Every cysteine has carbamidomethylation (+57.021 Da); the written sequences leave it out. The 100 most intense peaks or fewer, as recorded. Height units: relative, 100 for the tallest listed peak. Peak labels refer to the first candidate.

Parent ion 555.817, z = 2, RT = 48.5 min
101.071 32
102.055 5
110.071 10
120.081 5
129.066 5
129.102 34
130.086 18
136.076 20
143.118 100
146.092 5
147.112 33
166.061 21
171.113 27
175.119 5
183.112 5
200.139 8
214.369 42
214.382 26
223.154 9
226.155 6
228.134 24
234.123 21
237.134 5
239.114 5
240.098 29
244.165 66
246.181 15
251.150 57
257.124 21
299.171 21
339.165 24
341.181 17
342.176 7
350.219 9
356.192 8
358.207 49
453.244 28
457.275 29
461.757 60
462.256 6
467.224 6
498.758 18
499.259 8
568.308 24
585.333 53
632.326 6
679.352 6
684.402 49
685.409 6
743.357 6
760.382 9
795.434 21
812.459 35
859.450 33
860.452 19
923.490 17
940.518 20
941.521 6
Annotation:
  147.112 y1 +K
  244.165 y2 +P
  358.207 y3 +N
  457.275 y4 +V
  585.333 y5 +Q
  684.402 y6 +V
  812.459 y7 +Q
  940.518 y8 +Q
  171.113 b2 +GI
  299.171 b3 +Q
  129.102 y1-H2O
  130.086 y1-NH3
  226.155 y2-H2O
  341.181 y3-NH3
  568.308 y5-NH3
  795.434 y7-NH3
  923.490 y8-NH3
  143.118 a2
  200.139 int QV-CO
  228.134 int QV
  257.124 int QQ
  342.176 int QVN
  356.192 int QQV
  101.071 immonium Q
  685.409 y6 isotope
  941.521 y8 isotope
Candidate: GIQQVQVNPK (prob. 99%)
PTMs: none
Intensity explained: 58%
Backbone bonds with an ion: 8 of 9
Residues the ladder does not order: G1-I2

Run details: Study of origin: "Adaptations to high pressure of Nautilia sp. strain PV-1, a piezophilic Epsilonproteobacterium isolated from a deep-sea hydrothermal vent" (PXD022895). The biological source of the sample is Nautilia sp. PV-1. Sample details: strain: PV-1; material: cells; genome: NZ_CP026530. Peptides were generated by digestion with trypsin. Mass spectrometer: Q Exactive HF.